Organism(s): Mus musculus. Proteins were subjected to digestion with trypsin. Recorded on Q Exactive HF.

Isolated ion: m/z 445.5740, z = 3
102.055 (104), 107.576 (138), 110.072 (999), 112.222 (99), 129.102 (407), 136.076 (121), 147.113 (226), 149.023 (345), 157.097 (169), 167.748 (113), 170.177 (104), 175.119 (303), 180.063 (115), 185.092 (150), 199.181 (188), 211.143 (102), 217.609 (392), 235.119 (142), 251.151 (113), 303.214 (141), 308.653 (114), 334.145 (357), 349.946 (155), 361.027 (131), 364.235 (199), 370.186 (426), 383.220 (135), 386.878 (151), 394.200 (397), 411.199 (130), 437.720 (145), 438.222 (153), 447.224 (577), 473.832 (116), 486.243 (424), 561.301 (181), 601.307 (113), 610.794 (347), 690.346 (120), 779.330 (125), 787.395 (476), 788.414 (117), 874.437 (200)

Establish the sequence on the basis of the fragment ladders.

The precursor ion (m/z 445.5740, charge 3+) has a neutral mass of 1333.700 Da.

y ions in order from the C-terminus, measured from water plus a proton (19.018):
y1 175.119: +156.101 = R
y2 303.214: +128.095 = K
y4 561.301: +258.087 = tentatively E + E
y5 690.346: +129.045 = E
y6 787.395: +97.049 = P
y7 874.437: +87.042 = S
Subtracting the last y ion from MH+: 460.27 = a gap that this step does not resolve

The steps fix [gap 460.27]SPE[gap 258.087]KR, where a mass stands for residues that they leave open.

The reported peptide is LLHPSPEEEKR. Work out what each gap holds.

460.27: LLHP, 460.280 by calculation
258.087: EE, 258.085 by calculation
The whole peptide comes to 1333.699 Da, against 1333.700 measured.

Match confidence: 99%
Peaks accounted for:
imm(E): 102.055
imm(H): 110.072
y1: 175.119
a2: 199.181
y2: 303.214
b3: 364.235
y9+++: 370.186
y6++: 394.200
y7++: 437.720
y7++ isotope: 438.222
y8++: 486.243
y4: 561.301
y5: 690.346
y6: 787.395
y7: 874.437